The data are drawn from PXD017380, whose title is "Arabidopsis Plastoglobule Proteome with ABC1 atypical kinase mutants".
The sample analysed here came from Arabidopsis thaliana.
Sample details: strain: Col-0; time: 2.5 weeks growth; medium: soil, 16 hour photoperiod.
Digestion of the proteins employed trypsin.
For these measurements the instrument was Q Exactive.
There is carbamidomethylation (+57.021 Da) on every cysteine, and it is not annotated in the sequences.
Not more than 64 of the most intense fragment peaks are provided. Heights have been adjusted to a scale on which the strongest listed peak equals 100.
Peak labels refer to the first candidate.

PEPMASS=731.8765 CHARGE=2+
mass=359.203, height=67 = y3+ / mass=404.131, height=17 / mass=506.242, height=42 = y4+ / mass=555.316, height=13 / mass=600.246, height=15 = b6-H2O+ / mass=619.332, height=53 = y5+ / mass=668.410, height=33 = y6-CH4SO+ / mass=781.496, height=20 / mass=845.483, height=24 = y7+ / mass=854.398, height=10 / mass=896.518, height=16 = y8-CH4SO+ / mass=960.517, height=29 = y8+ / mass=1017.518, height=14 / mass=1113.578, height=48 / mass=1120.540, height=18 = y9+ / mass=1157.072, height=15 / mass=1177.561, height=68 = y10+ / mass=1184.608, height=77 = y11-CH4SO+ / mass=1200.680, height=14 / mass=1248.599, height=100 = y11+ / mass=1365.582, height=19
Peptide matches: {"ITAGCDILLM(ox)PSR": "confident, 99%"}
Theoretical neutral mass: 1461.7320 Da
Intensity explained: 76%
Cleavages seen: 8 of 12
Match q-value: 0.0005
Precursor neutral mass: 1461.738 Da
Order not shown by the fragments: I1-T2, P11-R13